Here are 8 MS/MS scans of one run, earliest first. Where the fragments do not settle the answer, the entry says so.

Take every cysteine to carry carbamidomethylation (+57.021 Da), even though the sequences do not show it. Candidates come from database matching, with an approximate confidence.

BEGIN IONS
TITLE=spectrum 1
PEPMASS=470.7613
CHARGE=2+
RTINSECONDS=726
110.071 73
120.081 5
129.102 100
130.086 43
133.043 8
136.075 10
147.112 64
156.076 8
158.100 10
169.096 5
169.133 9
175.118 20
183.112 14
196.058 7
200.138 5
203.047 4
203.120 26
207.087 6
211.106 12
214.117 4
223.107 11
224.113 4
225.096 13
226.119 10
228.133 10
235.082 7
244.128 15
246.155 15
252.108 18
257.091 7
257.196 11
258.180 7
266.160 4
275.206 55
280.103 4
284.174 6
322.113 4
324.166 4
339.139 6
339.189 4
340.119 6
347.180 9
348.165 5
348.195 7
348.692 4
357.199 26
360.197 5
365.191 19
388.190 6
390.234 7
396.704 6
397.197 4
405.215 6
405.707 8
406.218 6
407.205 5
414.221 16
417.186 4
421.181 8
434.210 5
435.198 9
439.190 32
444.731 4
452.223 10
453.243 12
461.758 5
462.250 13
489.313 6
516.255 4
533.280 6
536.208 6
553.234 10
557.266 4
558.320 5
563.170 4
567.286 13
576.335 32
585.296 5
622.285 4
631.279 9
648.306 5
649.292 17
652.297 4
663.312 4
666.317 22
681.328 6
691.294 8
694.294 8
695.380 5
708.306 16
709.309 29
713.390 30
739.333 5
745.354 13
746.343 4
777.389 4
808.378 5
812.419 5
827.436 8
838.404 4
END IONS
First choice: LNHSVDKK (0.70) or INHSVDKK (0.25)
Peak assignments (best match): {"H immonium": 110.07, "y1-H2O": 129.10, "y1-NH3": 130.09, "y1": 147.11, "a2": 200.14, "internal HS-H2O": 207.09, "b2-NH3": 211.11, "internal NH-CO": 224.11, "internal HS": 225.10, "b2": 228.13, "internal DK": 244.13, "internal NH": 252.11, "y2-H2O": 257.20, "y2-NH3": 258.18, "y2": 275.21, "internal HSV": 324.17, "internal NHS": 339.14, "b3-H2O": 347.18, "b3-NH3": 348.17, "y6-H2O++": 348.20, "y6++": 357.20, "b3": 365.19, "y3": 390.23, "y7-H2O++": 405.22, "y7-NH3++": 405.71, "y7++": 414.22, "b4-H2O": 434.21, "b4-NH3": 435.20, "internal HSVD": 439.19, "b4": 452.22, "parent-H2O++": 461.76, "parent-NH3++": 462.25, "b5-H2O": 533.28, "y5-H2O": 558.32, "y5": 576.34, "b6-H2O": 648.31, "b6-NH3": 649.29, "b6": 666.32, "y6-H2O": 695.38, "y6": 713.39, "b7-NH3": 777.39, "y7": 827.44}

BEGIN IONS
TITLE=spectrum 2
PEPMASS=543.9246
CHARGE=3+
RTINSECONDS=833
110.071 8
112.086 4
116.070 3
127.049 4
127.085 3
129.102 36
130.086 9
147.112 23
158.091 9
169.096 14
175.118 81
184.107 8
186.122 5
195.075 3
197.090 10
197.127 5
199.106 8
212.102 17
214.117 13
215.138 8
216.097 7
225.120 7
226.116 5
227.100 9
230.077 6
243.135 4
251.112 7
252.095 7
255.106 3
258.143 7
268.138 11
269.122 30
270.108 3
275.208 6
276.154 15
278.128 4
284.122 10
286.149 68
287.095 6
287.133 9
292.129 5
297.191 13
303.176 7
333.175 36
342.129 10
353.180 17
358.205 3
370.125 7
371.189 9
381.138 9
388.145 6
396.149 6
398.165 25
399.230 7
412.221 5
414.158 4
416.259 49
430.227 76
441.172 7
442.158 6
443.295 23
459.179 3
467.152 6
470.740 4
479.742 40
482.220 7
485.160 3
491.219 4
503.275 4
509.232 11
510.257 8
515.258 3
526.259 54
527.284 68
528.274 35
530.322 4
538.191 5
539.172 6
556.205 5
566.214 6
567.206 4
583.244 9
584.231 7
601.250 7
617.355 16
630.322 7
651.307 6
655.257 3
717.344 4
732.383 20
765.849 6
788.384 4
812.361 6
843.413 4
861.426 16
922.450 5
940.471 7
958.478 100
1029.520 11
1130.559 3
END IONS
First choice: VNN[+0.9840]GNTAPEDSSPAKK (0.95)
PTMs: deamidation on N3; Calculated monoisotopic mass: 1628.7642 Da; Bonds covered: 12 of 15; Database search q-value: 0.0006; Stretches of unproven order: N3-N5, P13-A14
Peak assignments: {"y1-H2O": 129.10, "y1-NH3": 130.09, "y1": 147.11, "a2": 186.12, "b2-NH3": 197.09, "b2": 214.12, "internal NTA-H2O": 269.12, "y2": 275.21, "internal NN[+0.9840]G": 287.10, "internal NTA": 287.13, "internal PAK": 297.19, "internal PED": 342.13, "internal N[+0.9840]GNT": 388.15, "y4": 443.30, "y9-H2O++": 470.74, "y9++": 479.74, "y10++": 515.26, "y5": 530.32, "b6-H2O": 583.24, "b6-NH3": 584.23, "b6": 601.25, "y6": 617.36, "b7-NH3": 655.26, "y7": 732.38, "y15++": 765.85, "y8-H2O": 843.41, "y8": 861.43, "y9-H2O": 940.47, "y9": 958.48, "y10": 1029.52, "y11": 1130.56}

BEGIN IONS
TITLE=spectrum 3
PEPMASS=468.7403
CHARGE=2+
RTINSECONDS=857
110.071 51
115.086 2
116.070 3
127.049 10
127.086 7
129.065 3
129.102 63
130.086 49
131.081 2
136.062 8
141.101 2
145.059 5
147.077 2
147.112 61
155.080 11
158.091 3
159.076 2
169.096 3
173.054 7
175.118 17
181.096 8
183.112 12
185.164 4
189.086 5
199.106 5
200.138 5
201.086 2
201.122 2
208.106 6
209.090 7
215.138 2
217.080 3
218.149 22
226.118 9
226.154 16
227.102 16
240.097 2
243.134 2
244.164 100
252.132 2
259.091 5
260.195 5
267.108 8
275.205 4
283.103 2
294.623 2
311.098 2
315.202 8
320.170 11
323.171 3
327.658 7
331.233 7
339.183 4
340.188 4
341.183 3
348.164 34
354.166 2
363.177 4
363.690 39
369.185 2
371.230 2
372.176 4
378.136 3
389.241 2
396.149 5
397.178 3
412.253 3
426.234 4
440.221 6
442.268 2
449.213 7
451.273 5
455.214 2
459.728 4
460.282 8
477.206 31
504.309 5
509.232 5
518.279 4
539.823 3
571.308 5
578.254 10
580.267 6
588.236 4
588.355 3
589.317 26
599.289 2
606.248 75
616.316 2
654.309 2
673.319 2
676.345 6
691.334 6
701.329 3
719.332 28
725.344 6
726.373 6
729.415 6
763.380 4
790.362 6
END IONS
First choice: [-18.0106]-EVHEELAK (0.75)
Peak assignments: {"H immonium": 110.07, "y1-H2O": 129.10, "y1-NH3": 130.09, "y1": 147.11, "a2": 183.11, "y2-H2O": 200.14, "y2-NH3": 201.12, "internal EL-CO": 215.14, "y2": 218.15, "internal EL": 243.13, "internal EE": 259.09, "internal HE": 267.11, "b5-H2O++": 294.62, "a3": 320.17, "y3": 331.23, "b3": 348.16, "internal EEL-H2O": 354.17, "y6++": 363.69, "internal EEL": 372.18, "internal HEE-H2O": 378.14, "internal HEE": 396.15, "y4-H2O": 442.27, "a4": 449.21, "b4": 477.21, "internal HEEL": 509.23, "y5-H2O": 571.31, "a5": 578.25, "b5-H2O": 588.24, "y5": 589.32, "b5": 606.25, "a6": 691.33, "b6": 719.33, "y6": 726.37, "b7": 790.36}

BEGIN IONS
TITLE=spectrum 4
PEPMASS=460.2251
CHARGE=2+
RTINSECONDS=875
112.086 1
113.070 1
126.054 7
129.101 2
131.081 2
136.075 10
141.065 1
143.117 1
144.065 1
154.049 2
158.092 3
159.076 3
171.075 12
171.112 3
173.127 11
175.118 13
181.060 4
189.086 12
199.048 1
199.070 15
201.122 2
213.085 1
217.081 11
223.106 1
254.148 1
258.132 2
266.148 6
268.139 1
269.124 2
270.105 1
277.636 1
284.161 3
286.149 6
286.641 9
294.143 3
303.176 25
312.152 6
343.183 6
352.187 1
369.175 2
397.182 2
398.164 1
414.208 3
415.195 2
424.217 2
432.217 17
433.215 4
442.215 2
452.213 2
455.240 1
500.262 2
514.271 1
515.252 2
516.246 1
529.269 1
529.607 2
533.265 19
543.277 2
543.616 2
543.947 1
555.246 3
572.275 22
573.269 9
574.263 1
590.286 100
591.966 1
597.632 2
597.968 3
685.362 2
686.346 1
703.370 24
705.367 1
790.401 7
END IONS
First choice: ESLGTEQR (0.99)
PTMs: none; Calculated monoisotopic mass: 918.4407 Da; Bonds covered: 7 of 7; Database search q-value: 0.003; Stretches of unproven order: none
Peak assignments: {"R-NH3 immonium": 112.09, "internal GT-CO": 131.08, "internal GT-H2O": 141.07, "internal LG-CO": 143.12, "y1-NH3": 158.09, "internal GT": 159.08, "internal LG": 171.11, "internal SL-CO": 173.13, "y1": 175.12, "a2": 189.09, "b2-H2O": 199.07, "internal SL": 201.12, "b2": 217.08, "y4-H2O++": 258.13, "y2-NH3": 286.15, "y5-H2O++": 286.64, "y2": 303.18, "b3-H2O": 312.15, "y6-H2O++": 343.18, "y6++": 352.19, "b4-H2O": 369.18, "y3-H2O": 414.21, "y3-NH3": 415.20, "y3": 432.22, "y4-H2O": 515.25, "y4": 533.27, "y5-H2O": 572.28, "y5": 590.29, "y6-H2O": 685.36, "y6-NH3": 686.35, "y6": 703.37, "y7": 790.40}

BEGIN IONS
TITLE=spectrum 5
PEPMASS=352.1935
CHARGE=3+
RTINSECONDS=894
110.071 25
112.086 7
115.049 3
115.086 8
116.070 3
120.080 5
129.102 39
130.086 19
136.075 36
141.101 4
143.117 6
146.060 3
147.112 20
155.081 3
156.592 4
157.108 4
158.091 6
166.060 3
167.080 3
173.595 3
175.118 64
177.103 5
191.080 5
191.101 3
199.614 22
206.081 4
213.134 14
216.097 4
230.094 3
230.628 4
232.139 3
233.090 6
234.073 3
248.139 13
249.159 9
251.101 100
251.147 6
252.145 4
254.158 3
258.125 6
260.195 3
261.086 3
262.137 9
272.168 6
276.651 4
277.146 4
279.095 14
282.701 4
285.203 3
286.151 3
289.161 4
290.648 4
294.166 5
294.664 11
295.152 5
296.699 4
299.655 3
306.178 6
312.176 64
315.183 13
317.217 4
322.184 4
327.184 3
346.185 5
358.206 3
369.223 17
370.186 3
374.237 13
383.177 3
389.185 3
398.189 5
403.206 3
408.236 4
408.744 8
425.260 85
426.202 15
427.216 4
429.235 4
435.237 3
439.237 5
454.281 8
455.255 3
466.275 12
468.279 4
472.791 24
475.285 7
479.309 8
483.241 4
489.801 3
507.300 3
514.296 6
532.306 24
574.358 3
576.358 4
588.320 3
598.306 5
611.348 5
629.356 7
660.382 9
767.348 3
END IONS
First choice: no confident match

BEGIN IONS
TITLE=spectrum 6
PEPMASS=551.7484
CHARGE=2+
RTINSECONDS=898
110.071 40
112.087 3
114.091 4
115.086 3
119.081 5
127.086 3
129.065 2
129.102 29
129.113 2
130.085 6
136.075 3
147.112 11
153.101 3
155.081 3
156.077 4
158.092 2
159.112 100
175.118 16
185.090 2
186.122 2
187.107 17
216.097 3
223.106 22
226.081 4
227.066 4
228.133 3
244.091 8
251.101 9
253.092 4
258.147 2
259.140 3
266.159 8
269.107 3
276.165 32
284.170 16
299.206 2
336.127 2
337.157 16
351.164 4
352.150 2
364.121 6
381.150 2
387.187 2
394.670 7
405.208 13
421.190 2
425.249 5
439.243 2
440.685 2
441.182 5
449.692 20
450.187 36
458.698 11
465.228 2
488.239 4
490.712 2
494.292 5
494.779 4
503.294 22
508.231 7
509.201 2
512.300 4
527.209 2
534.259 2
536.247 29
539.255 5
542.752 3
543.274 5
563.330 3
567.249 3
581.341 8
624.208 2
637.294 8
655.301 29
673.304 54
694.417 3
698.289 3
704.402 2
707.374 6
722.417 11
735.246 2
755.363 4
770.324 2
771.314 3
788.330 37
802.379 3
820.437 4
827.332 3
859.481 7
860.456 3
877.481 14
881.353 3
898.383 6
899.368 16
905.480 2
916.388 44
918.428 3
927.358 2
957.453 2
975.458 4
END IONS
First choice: SVQDHMETR (0.99)
PTMs: none; Calculated monoisotopic mass: 1101.4873 Da; Bonds covered: 8 of 8; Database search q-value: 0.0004; Stretches of unproven order: none
Peak assignments: {"H immonium": 110.07, "R-NH3 immonium": 112.09, "R immonium": 129.11, "y1-NH3": 158.09, "a2": 159.11, "y1": 175.12, "b2": 187.11, "internal QD-CO": 216.10, "internal VQ": 228.13, "internal QD": 244.09, "internal DH": 253.09, "y2-NH3": 259.14, "internal HM": 269.11, "y2": 276.17, "y5++": 337.16, "internal QDH": 381.15, "y6++": 394.67, "y3": 405.21, "y7-H2O++": 449.69, "y7-NH3++": 450.19, "y7++": 458.70, "y8++": 508.23, "y4": 536.25, "a5": 539.26, "b5": 567.25, "y5-H2O": 655.30, "y5": 673.30, "b6": 698.29, "y6-H2O": 770.32, "y6": 788.33, "b7": 827.33, "y7-H2O": 898.38, "y7-NH3": 899.37, "y7": 916.39}

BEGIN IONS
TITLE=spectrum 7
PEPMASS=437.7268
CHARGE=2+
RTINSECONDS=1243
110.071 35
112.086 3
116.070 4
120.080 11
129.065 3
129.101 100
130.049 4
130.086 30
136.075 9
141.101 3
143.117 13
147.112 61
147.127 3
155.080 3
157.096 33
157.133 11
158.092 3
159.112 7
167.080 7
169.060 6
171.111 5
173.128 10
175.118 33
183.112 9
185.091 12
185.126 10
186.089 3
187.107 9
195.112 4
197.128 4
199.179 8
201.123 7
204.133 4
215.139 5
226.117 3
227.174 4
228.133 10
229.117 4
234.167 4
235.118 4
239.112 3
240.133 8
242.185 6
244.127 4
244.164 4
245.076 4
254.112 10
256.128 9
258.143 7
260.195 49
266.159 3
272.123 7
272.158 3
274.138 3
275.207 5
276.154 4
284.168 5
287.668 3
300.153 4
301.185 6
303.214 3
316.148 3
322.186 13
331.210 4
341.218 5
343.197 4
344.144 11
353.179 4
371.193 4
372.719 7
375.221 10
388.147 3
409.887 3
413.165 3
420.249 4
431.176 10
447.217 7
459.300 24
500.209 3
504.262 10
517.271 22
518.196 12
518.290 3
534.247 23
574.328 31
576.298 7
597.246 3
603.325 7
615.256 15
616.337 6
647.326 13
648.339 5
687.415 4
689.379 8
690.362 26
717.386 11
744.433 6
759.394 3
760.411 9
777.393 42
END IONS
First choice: PSSVEDIK (0.99)
PTMs: none; Calculated monoisotopic mass: 873.4444 Da; Bonds covered: 7 of 7; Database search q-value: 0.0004; Stretches of unproven order: none
Peak assignments: {"y1-H2O": 129.10, "y1-NH3": 130.09, "y1": 147.11, "a2": 157.10, "b2-H2O": 167.08, "b2": 185.09, "y2-H2O": 242.19, "a3": 244.13, "b3-H2O": 254.11, "internal SSV-H2O": 256.13, "y2": 260.20, "b3": 272.12, "internal SSV": 274.14, "internal SVE": 316.15, "a4": 343.20, "internal VED": 344.14, "b4-H2O": 353.18, "b4": 371.19, "y3": 375.22, "internal SVED": 431.18, "y4": 504.26, "b6-H2O": 597.25, "y5": 603.33, "b6": 615.26, "y6": 690.36, "y7": 777.39}

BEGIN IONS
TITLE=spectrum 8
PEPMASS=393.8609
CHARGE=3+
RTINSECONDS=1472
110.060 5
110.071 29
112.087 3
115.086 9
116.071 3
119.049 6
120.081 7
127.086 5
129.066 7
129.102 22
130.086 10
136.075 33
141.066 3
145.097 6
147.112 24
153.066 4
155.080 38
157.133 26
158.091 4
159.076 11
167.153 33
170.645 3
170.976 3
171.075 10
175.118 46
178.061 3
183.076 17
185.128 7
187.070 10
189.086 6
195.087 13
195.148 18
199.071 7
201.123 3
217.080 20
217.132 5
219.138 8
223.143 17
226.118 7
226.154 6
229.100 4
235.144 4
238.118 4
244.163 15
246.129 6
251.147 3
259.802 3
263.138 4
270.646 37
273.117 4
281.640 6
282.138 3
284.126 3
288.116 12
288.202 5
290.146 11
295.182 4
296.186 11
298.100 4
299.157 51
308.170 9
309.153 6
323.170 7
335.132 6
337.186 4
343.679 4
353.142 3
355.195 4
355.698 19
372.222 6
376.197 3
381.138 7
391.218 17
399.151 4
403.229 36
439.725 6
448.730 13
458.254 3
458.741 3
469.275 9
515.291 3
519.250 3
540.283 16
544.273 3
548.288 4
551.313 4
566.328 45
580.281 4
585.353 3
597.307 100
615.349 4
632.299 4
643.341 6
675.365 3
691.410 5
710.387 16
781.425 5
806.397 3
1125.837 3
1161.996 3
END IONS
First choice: [-18.0106]-EATDAIGHLDR (0.70)
Peak assignments: {"H immonium": 110.07, "R-NH3 immonium": 112.09, "a2": 155.08, "internal AI-CO": 157.13, "y1-NH3": 158.09, "internal DA-CO": 159.08, "y1": 175.12, "b2": 183.08, "internal AI": 185.13, "internal DA": 187.07, "internal TD-CO": 189.09, "internal GH": 195.09, "internal TD-H2O": 199.07, "internal TD": 217.08, "internal HL": 251.15, "y4++": 270.65, "y2-NH3": 273.12, "b3": 284.13, "internal ATD": 288.12, "y2": 290.15, "y5++": 299.16, "internal IGH": 308.17, "y6++": 355.70, "b4-H2O": 381.14, "y7++": 391.22, "b4": 399.15, "y3": 403.23, "y8-H2O++": 439.73, "y8++": 448.73, "y4": 540.28, "y5-NH3": 580.28, "y5": 597.31, "y6": 710.39, "y7": 781.43}

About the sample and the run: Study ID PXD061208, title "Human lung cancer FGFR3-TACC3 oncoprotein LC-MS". Sample organism: Homo sapiens. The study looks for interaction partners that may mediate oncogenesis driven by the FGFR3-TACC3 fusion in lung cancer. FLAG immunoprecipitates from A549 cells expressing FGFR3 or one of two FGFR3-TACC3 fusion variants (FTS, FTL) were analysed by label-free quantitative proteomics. RIPA lysis, anti-FLAG M2 bead immunoprecipitation, FASP trypsin digestion; nanoLC (C18, 60 min gradient) on Orbitrap Exploris 480 with FAIMS (-40/-60 V), DDA HCD, label-free. The digesting enzyme was trypsin. Instrument: Orbitrap Exploris 480, HCD.